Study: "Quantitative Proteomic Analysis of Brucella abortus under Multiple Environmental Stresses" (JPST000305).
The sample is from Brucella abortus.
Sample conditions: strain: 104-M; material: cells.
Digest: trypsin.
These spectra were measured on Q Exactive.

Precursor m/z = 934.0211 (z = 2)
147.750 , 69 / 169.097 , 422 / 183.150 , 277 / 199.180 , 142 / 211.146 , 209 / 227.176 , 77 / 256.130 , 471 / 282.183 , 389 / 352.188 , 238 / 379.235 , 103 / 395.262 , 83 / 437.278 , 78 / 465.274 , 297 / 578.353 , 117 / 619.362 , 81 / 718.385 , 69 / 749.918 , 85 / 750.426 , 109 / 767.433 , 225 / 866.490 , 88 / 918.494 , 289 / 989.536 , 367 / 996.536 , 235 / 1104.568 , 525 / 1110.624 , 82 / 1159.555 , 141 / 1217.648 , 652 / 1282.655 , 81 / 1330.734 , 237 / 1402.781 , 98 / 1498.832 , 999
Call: SAPLPAIIDASINQTLSR [90%]
PTMs: none; Formula: C81H139N23O27; Theoretical neutral mass: 1866.0211 Da; Bonds covered: 8 of 17; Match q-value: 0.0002; Protein's organism: Brucella abortus; Stretches of unproven order: S1-P3, P5-A6, S11-I12, N13-R18
Annotated peaks: 169.097 (int AP), 183.150 (int PL-CO), 199.180 (int II-CO), 211.146 (int PL), 227.176 (int II), 256.130 (b(3)+), 282.183 (int APL), 379.235 (int APLP), 718.385 (y(6)+), 749.918 (y(14)++), 750.426 (y(14)++ isotope), 918.494 (y(8)+), 989.536 (y(9)+), 1104.568 (y(10)+), 1217.648 (y(11)+), 1330.734 (y(12)+), 1498.832 (y(14)+)